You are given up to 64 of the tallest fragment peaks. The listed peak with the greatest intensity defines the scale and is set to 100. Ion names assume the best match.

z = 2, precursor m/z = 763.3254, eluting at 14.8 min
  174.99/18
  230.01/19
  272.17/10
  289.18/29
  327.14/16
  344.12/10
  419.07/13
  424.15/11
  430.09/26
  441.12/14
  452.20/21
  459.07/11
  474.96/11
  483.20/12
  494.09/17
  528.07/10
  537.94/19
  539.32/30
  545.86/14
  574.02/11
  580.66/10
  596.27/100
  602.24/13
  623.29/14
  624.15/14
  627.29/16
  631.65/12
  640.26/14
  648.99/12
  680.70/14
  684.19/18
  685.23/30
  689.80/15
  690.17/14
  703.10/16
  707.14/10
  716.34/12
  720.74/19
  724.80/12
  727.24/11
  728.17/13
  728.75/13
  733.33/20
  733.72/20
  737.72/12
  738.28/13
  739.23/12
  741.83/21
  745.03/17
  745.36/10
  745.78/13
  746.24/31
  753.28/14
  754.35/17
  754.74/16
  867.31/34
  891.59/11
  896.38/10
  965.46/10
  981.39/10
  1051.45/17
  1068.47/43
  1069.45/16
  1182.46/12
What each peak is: 596.27 is y(5)+; 1068.47 is y(9)+; 867.31 is y(7)+; 539.32 is y(4)+; 289.18 is y(2)+; 430.09 is a(4)+; 452.20 is y(3)+; 230.01 is b(2)+; 174.99 is y(1)+; 754.35 is p-H2O++; 1051.45 is y(9)-NH3+; 1069.45 is y(9)+ 13C; 327.14 is b(3)-NH3+; 753.28 is y(6)+; 441.12 is b(4)-NH3+; 1182.46 is y(10)+; 648.99 is y(11)++; 528.07 is b(5)-NH3+; 981.39 is y(8)+; 344.12 is b(3)+; 272.17 is y(2)-NH3+
Top candidate: DNNNSNNR(+0.98)GSYNR
Match probability: 0.90
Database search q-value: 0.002
Source protein: Heterogeneous nuclear ribonucleoprotein U-like protein 1 (HNRNPUL1, Q9BUJ2)
Residues: 678-690
Neutral mass: 1524.636 Da
Order not fixed by the main ion series: D1-N2

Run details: The material is from Homo sapiens. Peptides were produced with trypsin as the protease. Acquisition details: instrument Orbitrap Fusion Lumos, fragmentation HCD. Low-resolution MS/MS; allow 0.5 m/z on fragment masses.